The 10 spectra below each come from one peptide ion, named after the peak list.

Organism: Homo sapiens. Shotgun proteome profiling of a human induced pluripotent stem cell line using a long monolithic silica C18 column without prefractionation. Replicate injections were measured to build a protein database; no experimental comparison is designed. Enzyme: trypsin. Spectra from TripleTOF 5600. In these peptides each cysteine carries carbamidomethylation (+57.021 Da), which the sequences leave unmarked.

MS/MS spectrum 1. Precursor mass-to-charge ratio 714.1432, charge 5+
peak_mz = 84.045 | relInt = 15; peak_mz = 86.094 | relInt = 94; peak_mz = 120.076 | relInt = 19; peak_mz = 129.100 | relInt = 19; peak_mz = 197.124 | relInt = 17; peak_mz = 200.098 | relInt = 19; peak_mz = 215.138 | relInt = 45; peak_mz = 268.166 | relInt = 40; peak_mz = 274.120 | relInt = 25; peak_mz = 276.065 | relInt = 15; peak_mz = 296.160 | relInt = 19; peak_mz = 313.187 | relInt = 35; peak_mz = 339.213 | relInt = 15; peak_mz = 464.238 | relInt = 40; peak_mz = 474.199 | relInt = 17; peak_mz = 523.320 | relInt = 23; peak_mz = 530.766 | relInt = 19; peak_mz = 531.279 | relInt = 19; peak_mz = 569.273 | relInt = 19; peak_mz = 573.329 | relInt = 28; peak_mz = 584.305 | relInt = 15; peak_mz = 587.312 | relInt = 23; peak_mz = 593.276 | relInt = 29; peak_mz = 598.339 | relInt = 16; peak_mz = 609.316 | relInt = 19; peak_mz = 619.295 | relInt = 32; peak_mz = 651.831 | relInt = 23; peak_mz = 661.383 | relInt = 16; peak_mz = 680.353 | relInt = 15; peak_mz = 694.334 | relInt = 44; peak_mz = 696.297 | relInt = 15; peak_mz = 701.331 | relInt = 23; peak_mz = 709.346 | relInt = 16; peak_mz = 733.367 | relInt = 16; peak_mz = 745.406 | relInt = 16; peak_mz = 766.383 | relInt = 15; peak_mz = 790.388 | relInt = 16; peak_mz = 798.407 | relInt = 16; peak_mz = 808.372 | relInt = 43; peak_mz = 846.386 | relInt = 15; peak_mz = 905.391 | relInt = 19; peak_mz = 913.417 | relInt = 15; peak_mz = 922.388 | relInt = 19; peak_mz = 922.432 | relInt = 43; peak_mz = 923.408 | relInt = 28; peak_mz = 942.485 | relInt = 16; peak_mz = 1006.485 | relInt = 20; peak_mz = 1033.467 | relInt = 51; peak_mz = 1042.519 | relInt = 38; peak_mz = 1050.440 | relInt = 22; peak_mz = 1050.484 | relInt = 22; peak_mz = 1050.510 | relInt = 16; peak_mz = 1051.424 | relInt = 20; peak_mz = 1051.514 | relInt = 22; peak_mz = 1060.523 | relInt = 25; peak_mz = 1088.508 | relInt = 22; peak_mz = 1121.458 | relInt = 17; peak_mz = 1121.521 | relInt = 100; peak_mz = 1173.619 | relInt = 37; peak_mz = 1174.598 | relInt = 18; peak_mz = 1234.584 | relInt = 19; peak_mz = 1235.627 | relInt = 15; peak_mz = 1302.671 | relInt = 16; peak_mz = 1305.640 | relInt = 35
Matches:
1. ITAVDKTEDSLEGCLDCLLQALAQNNTETSEK 90%
What each peak is: 84.045: imm. E-H2O; 86.094: imm. L/I; 215.138: b2; 268.166: b3-H2O; 276.065: internal-DC; 464.238: y4; 530.766: b10(2+); 587.312: b11(2+); 593.276: y5; 651.831: b12(2+); 680.353: b13(2+); 694.334: y6; 808.372: y7; 905.391: y8-NH3; 922.432: y8; 1033.467: y9-NH3; 1042.519: b10-H2O; 1050.484: y9; 1060.523: b10; 1121.521: y10; 1173.619: b11; 1234.584: y11; 1302.671: b12; 1305.640: y12

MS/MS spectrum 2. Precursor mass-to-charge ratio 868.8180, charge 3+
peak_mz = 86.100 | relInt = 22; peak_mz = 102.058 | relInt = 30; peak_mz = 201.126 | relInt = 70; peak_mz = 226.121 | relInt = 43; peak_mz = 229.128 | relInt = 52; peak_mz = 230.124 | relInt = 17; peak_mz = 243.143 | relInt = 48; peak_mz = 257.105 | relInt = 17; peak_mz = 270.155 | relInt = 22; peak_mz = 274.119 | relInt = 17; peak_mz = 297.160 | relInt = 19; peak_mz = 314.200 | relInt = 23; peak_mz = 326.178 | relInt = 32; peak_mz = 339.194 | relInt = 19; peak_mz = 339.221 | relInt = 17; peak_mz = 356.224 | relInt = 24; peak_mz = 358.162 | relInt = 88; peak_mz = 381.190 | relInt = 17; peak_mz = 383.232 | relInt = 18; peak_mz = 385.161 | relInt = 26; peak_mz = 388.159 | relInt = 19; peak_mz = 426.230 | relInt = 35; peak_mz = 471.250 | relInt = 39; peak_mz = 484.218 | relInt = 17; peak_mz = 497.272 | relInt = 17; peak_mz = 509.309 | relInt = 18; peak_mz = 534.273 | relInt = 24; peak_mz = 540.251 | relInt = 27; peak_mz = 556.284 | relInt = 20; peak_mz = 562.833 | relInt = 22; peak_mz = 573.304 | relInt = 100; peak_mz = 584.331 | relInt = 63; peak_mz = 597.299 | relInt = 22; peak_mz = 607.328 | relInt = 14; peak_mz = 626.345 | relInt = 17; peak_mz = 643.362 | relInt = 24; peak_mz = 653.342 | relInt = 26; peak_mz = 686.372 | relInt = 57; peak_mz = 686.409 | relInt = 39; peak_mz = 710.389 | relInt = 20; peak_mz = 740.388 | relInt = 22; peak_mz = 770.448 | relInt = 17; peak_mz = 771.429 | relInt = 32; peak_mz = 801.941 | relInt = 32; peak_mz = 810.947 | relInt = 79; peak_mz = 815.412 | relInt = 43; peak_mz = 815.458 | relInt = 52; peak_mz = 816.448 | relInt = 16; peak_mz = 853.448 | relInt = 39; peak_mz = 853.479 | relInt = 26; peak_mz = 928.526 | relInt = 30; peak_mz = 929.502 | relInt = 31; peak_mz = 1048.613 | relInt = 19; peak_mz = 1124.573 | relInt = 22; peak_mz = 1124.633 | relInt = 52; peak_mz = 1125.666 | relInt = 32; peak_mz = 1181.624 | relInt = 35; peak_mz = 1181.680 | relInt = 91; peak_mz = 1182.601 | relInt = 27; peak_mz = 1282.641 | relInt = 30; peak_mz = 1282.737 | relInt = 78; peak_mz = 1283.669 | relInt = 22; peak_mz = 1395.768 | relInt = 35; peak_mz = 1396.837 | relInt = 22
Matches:
1. DLELLSSLLPQLTGPVLELPEATR 90%
What each peak is: 201.126: a2; 358.162: b3; 471.250: b4; 497.272: internal-PQLTG; 573.304: y5; 584.331: b5; 653.342: b6-H2O; 686.372: y6; 740.388: b7-H2O; 801.941: y15-H2O(2+); 810.947: y15(2+); 815.412: y7; 853.479: b8-H2O; 928.526: y8; 1124.633: y10; 1395.768: y13

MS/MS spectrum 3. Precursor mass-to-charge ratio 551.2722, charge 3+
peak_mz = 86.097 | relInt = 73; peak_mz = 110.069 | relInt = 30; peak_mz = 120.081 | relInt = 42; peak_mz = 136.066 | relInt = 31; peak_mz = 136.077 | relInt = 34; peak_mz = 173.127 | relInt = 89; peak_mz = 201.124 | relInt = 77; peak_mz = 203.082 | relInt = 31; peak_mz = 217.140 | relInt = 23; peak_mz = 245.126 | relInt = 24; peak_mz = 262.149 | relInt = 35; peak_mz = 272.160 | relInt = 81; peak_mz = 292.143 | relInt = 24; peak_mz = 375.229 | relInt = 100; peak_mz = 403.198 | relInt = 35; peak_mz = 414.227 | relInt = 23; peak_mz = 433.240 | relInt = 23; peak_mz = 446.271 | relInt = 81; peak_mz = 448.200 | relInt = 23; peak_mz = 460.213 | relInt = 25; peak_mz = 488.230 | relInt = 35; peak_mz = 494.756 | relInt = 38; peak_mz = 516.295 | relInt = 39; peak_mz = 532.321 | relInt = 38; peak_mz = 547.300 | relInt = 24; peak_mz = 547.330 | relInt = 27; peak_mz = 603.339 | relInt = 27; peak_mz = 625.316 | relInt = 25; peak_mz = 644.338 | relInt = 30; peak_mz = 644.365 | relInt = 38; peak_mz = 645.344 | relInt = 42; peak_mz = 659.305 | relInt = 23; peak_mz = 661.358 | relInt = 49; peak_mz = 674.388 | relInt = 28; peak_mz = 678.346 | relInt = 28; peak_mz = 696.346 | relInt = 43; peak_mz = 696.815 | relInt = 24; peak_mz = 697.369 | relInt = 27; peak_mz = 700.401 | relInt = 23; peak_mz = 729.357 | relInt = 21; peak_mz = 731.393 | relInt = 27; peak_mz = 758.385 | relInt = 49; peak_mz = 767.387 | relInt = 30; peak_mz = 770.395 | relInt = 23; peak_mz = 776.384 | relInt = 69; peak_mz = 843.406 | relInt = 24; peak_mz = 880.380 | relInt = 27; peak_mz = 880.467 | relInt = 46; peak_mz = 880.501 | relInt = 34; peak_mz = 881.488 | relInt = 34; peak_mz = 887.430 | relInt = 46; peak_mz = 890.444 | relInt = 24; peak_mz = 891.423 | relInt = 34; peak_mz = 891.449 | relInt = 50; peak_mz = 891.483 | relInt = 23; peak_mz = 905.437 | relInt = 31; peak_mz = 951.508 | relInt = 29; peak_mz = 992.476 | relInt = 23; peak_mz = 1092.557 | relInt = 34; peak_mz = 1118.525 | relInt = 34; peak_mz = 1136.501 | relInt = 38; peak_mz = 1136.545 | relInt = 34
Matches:
1. SLAMLGSSEDNTALSR 99%
What each peak is: 86.097: imm. L/I; 173.127: a2; 201.124: b2; 245.126: y2-NH3; 262.149: y2; 272.160: b3; 375.229: y3; 403.198: b4; 446.271: y4; 488.230: y9-NH3(2+); 516.295: b5; 547.330: y5; 625.316: y12(2+); 644.338: y6-NH3; 661.358: y6; 729.357: b8-H2O; 758.385: y7-H2O; 776.384: y7; 887.430: y8-H2O; 905.437: y8; 992.476: y9; 1118.525: y11-H2O; 1136.501: y11

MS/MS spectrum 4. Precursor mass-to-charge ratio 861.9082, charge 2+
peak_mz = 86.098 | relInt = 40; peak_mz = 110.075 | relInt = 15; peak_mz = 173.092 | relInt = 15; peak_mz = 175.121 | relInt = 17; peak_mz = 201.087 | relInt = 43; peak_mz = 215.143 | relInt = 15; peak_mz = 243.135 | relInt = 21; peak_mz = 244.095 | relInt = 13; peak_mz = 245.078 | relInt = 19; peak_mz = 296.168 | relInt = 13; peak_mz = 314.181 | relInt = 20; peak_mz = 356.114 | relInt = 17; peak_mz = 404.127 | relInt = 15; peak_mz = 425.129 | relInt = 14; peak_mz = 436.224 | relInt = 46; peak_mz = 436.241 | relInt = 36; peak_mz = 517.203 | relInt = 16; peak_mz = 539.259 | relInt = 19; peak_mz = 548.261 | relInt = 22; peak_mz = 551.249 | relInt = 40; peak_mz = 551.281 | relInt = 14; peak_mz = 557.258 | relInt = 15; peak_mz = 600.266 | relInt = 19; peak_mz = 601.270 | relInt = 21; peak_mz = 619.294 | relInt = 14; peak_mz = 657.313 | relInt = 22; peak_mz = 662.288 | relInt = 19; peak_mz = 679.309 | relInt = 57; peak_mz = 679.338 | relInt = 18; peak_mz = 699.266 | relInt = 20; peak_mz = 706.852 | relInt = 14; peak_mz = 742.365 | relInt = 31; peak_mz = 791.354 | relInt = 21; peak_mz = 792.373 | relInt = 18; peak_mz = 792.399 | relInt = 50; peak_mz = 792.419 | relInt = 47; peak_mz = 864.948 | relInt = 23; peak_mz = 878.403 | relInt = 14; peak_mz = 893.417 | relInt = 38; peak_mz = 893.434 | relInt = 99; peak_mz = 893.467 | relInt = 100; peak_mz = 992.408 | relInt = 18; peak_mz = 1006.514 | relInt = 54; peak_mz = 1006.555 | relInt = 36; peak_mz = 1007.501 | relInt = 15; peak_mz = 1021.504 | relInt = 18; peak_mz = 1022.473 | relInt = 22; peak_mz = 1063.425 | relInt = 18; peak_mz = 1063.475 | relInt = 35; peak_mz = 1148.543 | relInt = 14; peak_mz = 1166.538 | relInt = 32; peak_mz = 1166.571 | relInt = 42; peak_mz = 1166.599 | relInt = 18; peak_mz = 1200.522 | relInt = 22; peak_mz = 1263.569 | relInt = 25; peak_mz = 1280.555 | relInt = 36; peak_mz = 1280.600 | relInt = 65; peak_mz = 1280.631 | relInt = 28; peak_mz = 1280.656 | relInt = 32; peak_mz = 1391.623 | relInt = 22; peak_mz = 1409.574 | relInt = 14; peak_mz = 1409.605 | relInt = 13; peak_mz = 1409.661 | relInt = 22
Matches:
1. EALENCITLQDFNR 99%
What each peak is: 86.098: imm. L/I; 173.092: a2; 175.121: y1; 201.087: b2; 243.135: internal-LE; 436.224: y3; 517.203: internal-LENC; 551.249: y4; 557.258: b5; 662.288: y5-NH3; 679.309: y5; 699.266: b6-H2O; 792.399: y6; 893.434: y7; 1006.514: y8; 1148.543: y9-H2O; 1166.571: y9; 1263.569: y10-NH3; 1280.600: y10; 1391.623: y11-H2O; 1409.661: y11

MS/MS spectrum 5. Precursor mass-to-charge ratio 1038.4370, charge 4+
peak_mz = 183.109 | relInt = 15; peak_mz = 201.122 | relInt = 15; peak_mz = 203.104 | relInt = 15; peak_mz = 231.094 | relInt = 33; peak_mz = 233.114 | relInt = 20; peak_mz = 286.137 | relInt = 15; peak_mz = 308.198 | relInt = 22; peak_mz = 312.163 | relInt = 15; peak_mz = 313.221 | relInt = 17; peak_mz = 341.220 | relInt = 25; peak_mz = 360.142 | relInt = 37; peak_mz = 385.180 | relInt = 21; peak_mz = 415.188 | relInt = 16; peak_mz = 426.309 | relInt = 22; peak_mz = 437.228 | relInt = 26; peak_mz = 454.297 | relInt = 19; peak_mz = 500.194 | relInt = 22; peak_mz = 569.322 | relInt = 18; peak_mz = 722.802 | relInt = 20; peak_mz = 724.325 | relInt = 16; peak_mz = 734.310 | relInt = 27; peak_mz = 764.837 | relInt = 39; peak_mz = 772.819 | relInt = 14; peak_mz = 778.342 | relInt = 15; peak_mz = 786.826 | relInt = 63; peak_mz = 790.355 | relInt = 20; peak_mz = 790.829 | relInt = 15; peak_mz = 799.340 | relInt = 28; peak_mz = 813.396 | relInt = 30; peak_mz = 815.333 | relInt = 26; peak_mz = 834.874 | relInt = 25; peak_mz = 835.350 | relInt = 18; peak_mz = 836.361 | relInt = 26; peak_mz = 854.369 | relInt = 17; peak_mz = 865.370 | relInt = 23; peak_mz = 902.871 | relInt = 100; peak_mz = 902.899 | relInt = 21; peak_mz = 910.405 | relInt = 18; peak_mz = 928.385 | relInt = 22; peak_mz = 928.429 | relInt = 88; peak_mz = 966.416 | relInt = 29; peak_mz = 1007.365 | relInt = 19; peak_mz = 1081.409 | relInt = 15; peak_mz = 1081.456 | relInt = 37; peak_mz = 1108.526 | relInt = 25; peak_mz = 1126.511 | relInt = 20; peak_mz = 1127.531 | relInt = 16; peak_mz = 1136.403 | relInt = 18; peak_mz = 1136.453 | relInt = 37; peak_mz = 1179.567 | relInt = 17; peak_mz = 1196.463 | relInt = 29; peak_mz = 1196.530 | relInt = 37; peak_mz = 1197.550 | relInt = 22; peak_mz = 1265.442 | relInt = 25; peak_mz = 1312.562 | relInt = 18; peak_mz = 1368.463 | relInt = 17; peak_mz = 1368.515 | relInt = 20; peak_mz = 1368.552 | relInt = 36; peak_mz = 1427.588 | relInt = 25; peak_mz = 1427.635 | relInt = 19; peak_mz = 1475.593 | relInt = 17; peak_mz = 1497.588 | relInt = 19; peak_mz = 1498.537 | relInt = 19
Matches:
1. LGLGIDEDDPTADDTSAAVTEEMPPLEGDDDTSRMEEVD 90%
What each peak is: 233.114: y2; 286.137: internal-GID; 308.198: internal-PPL; 313.221: a4; 341.220: b4; 360.142: internal-TEE; 426.309: a5; 454.297: b5; 500.194: internal-PTADD; 569.322: b6; 778.342: y6; 813.396: b8; 854.369: y15(2+); 865.370: y7; 902.871: y16(2+); 910.405: b9-H2O; 928.429: b9; 966.416: y8; 1081.456: y9; 1108.526: b11-H2O; 1126.511: b11; 1179.567: b12-H2O; 1196.463: y10; 1197.550: b12; 1368.515: y12; 1427.635: b14; 1497.588: y13

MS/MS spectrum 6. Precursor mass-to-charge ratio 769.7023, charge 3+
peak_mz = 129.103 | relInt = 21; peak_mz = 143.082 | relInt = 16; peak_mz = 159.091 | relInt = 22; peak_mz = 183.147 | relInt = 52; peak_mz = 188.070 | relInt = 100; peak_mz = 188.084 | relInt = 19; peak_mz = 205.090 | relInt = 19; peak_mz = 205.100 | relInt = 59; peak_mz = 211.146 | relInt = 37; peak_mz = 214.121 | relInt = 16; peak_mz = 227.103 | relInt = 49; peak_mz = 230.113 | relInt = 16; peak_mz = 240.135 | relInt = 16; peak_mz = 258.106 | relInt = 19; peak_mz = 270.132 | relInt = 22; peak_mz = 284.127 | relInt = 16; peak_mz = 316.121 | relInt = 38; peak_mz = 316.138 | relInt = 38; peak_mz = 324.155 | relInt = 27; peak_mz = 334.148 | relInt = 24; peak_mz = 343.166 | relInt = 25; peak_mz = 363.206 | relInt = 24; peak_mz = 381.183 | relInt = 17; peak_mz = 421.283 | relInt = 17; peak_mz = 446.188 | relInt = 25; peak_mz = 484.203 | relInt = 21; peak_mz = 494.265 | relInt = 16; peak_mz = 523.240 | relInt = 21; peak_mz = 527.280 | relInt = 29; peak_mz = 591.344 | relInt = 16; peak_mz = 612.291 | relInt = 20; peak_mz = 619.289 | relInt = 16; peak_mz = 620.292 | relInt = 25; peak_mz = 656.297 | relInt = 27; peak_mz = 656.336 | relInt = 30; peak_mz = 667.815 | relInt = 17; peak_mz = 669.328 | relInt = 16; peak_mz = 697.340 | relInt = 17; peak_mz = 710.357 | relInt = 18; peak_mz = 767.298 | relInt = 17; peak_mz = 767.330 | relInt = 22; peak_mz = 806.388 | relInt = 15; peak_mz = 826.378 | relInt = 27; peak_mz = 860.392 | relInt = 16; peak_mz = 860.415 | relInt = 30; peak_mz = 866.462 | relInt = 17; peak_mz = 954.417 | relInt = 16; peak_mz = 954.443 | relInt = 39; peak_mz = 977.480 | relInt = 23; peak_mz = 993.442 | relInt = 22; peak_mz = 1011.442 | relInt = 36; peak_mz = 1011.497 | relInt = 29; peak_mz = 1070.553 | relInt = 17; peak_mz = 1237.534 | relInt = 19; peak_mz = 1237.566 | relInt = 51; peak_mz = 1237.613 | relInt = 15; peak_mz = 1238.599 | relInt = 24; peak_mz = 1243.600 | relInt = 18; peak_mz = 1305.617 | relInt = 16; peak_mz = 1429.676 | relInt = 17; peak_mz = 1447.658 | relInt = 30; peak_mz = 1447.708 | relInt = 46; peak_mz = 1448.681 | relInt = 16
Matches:
1. AAAEKPEEQGPEPLPISTQEW 99%
What each peak is: 143.082: b2; 159.091: imm. W; 205.100: y1; 214.121: b3; 284.127: internal-GPE; 324.155: internal-PEP; 343.166: b4; 421.283: internal-PLPI; 446.188: internal-STQE; 484.203: internal-PEEQ; 527.280: internal-PISTQ; 619.289: b12(2+); 667.815: b13(2+); 697.340: b7; 826.378: b8; 860.415: y7; 954.443: b9; 1070.553: y9; 1237.566: b12; 1429.676: b14-H2O; 1447.708: b14

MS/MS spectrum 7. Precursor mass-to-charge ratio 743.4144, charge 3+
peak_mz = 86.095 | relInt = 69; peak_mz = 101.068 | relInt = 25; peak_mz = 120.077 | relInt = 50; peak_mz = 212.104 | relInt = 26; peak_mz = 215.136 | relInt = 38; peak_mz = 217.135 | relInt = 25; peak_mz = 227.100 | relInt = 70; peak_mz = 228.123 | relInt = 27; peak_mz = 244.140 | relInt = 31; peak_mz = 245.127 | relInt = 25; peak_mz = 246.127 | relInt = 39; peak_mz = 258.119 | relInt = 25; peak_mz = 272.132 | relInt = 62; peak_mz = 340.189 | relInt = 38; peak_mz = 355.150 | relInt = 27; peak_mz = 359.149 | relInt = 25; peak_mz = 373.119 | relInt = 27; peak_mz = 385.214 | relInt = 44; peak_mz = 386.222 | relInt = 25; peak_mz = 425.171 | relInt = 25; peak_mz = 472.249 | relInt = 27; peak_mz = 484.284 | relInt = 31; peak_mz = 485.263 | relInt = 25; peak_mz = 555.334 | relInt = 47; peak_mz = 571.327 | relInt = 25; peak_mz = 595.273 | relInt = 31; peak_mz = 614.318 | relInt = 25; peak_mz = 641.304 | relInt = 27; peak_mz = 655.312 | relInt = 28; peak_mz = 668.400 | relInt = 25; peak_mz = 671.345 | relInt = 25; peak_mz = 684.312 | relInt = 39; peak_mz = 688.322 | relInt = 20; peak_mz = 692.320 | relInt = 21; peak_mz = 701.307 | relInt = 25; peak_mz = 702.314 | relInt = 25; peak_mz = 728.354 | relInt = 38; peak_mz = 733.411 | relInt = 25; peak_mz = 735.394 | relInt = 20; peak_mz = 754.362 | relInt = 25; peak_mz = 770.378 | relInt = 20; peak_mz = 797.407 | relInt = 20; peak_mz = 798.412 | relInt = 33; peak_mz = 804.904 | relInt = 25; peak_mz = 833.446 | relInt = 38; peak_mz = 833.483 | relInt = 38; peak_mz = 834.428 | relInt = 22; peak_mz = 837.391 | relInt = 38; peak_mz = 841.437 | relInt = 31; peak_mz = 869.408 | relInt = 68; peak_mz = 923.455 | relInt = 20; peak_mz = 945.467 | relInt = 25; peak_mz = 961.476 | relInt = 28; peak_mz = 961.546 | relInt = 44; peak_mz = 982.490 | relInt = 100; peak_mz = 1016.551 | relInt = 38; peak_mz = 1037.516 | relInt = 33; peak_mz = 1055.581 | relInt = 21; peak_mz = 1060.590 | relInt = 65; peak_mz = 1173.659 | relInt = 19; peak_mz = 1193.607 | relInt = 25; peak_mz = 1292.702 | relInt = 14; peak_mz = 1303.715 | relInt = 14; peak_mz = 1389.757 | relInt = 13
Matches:
1. ITIPEIATSELVQTCLQAIK 90%
What each peak is: 86.095: imm. L/I; 215.136: b2; 472.249: y8-H2O(2+); 833.446: y7; 1055.581: b10; 1060.590: y9; 1173.659: y10; 1389.757: y12

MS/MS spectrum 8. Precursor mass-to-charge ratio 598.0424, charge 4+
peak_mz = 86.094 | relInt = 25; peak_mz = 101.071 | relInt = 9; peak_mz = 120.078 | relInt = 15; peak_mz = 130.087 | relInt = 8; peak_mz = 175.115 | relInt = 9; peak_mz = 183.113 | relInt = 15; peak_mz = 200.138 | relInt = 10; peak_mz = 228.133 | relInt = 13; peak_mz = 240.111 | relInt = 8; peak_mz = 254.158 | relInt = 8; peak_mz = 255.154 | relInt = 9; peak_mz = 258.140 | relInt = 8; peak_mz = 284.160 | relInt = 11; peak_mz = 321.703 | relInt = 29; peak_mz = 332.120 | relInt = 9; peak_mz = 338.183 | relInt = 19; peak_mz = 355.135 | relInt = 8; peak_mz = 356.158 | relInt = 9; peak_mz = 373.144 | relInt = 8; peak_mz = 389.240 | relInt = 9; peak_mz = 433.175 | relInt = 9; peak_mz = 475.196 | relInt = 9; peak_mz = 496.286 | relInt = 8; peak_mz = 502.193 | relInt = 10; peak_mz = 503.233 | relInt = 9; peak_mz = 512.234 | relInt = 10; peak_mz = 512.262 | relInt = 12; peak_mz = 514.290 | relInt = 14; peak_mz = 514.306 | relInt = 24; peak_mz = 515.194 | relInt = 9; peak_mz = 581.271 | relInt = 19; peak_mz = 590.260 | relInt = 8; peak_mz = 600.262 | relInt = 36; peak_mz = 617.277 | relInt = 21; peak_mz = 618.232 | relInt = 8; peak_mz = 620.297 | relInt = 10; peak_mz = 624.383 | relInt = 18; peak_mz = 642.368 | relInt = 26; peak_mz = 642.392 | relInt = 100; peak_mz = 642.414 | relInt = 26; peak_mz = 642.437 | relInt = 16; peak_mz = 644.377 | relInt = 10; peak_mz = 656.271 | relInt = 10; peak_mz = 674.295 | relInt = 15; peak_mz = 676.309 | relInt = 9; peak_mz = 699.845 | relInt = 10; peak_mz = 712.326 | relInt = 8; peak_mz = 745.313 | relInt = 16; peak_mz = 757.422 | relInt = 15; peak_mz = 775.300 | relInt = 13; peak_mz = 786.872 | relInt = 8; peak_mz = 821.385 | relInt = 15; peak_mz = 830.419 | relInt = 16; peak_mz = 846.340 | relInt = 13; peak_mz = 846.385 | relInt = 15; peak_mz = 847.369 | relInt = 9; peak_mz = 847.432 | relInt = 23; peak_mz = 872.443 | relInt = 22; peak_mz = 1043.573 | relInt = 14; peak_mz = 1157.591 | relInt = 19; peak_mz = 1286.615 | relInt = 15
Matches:
1. QVTSNSLSGTQEDGLDDPRLEK 90%
What each peak is: 86.094: imm. L/I; 101.071: a1; 130.087: y1-NH3; 200.138: a2; 228.133: b2; 258.140: y2-H2O; 321.703: y5(2+); 389.240: y3; 496.286: internal-PRLE; 600.262: b6-NH3; 617.277: b6; 624.383: y5-H2O; 642.392: y5; 757.422: y6; 786.872: y14(2+); 821.385: y15-H2O(2+); 872.443: y7; 1157.591: y10; 1286.615: y11

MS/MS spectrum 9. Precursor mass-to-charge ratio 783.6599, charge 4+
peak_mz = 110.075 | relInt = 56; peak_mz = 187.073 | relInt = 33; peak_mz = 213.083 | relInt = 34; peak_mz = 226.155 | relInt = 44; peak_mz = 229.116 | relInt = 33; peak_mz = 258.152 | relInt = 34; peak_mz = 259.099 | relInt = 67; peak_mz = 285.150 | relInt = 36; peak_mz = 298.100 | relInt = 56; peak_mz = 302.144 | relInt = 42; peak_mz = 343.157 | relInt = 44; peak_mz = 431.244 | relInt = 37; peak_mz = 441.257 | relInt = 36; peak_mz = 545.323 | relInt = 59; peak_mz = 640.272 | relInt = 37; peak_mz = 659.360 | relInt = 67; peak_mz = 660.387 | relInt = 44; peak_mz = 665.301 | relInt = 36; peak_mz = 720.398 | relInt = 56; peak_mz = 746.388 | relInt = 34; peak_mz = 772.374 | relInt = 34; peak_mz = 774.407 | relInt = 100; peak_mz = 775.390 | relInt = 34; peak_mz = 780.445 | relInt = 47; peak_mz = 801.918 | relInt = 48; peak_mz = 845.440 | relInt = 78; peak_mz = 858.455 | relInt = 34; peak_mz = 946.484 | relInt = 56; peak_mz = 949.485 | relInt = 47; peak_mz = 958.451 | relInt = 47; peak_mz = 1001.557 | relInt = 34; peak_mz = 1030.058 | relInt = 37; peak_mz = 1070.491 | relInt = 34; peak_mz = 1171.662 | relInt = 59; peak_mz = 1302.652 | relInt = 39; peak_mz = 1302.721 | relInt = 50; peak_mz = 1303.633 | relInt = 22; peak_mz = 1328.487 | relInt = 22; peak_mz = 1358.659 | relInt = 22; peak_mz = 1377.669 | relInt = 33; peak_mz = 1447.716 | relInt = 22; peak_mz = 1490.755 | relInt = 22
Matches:
1. KPLMVLFGDVAMHYILSAAQTADGGGLVEK 90%
What each peak is: 226.155: b2; 441.257: internal-PLMV; 545.323: y5; 659.360: y7; 774.407: y8; 801.918: b14(2+); 845.440: y9; 858.455: b15(2+); 946.484: y10; 1001.557: b9; 1171.662: b11; 1303.633: y14

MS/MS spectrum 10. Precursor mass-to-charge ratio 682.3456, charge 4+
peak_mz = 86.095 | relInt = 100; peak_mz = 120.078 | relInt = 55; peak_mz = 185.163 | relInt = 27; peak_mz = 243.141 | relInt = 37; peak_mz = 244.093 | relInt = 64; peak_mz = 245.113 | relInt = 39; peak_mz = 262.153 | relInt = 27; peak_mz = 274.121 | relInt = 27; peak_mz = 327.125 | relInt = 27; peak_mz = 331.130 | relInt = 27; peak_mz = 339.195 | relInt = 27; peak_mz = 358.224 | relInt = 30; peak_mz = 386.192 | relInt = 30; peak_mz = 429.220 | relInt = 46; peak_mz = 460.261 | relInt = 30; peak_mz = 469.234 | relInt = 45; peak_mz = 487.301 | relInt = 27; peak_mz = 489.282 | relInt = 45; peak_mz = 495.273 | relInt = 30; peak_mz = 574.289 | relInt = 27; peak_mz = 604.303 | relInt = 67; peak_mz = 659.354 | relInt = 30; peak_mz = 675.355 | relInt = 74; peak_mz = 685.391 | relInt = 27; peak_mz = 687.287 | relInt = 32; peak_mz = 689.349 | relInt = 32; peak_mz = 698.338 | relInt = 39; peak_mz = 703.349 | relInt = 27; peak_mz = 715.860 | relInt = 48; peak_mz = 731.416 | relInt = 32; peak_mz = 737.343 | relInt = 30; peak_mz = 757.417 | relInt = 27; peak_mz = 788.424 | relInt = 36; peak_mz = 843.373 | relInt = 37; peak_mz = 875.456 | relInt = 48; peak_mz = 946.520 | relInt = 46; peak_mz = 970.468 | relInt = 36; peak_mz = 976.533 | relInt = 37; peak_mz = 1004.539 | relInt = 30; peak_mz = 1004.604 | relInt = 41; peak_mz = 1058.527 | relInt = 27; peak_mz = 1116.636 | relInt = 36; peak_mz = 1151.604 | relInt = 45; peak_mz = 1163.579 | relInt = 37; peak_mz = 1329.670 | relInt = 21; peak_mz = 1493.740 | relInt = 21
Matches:
1. DQIAYSDTSPFLILSEASLADLNSR 90%
What each peak is: 86.095: imm. L/I; 120.078: imm. F; 244.093: b2; 262.153: y2; 429.220: y8-H2O(2+); 489.282: y4; 604.303: y5; 675.355: y6; 788.424: y7; 875.456: y8; 1058.527: y10-NH3